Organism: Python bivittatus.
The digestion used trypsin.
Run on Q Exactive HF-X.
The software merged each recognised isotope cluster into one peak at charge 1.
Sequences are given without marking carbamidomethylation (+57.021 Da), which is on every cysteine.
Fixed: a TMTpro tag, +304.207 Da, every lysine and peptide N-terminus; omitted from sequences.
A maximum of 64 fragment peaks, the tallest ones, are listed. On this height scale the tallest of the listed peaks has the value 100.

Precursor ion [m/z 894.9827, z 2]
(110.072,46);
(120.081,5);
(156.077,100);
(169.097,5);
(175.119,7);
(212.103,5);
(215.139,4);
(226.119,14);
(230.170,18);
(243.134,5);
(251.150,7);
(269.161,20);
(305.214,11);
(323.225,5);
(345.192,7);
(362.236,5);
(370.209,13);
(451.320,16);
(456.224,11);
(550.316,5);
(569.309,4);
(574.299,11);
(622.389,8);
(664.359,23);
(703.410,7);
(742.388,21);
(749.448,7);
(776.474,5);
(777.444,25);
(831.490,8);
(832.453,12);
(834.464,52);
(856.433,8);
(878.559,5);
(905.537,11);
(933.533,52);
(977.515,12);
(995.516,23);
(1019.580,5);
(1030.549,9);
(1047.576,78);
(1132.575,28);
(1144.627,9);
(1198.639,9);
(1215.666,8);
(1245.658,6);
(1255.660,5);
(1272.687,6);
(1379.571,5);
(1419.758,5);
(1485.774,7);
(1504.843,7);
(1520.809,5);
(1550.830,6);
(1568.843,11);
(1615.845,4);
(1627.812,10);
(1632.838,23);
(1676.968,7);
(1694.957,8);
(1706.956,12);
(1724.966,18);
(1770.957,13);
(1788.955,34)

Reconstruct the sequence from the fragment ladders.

Given a precursor m/z of 894.9827 and a charge of 2+, the neutral mass equals 1787.951 Da.

y ladder, starting at 19.018 for water plus a proton, read from the C-terminus:
y1 156.077: +137.059 = H
y2 269.161: +113.084 = L/I
y3 370.209: +101.048 = T
y5 574.299: +204.090 = a gap (could be F + G, in either order)
y7 742.388: +168.089 = a gap (could be A + P, in either order)
y8 856.433: +114.045 = N
MH+ exceeds the last y ion by 932.53, corresponding to a stretch that the mass alone does not identify

b ladder (N-terminus first), start = proton (1.007):
b1 362.236: +361.229 = G with the terminal +304.21
b3 550.316: +188.080 = a gap (could be G + M, or S + T, in either order)
b4 664.359: +114.043 = N
b5 777.444: +113.085 = L/I
b6 834.464: +57.020 = G
b7 933.533: +99.069 = V
b8 1047.576: +114.043 = N
b9 1144.627: +97.051 = P
b10 1215.666: +71.039 = A
b11 1272.687: +57.021 = G
b12 1419.758: +147.071 = F
b13 1520.809: +101.051 = T
Spacing between the final b ion and MH+ minus water: 250.14 = a gap (could be H + L/I, in either order)

These steps get as far as G<gap 188.080>NLGVNPAGFTLH, leaving the gaps open. L is written for L/I.

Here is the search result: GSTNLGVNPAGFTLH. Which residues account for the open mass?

188.080 = ST (calculated 188.080)
Whole peptide: calculated 1787.949 Da, measured 1787.951.

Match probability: 0.99
What each peak is: [(110.072, "imm(H)"), (120.081, "imm(F)"), (156.077, "y1"), (169.097, "internal PA"), (212.103, "internal NP"), (215.139, "internal TL"), (226.119, "internal PAG"), (251.150, "y2-H2O"), (269.161, "y2"), (305.214, "intact tag"), (362.236, "b1"), (370.209, "y3"), (550.316, "b3"), (574.299, "y5"), (664.359, "b4"), (742.388, "y7"), (749.448, "a5"), (777.444, "b5"), (834.464, "b6"), (856.433, "y8"), (905.537, "a7"), (933.533, "b7"), (1019.580, "a8"), (1030.549, "b8-NH3"), (1047.576, "b8"), (1144.627, "b9"), (1198.639, "b10-NH3"), (1215.666, "b10"), (1255.660, "b11-NH3"), (1272.687, "b11"), (1419.758, "b12"), (1520.809, "b13"), (1788.955, "prec")]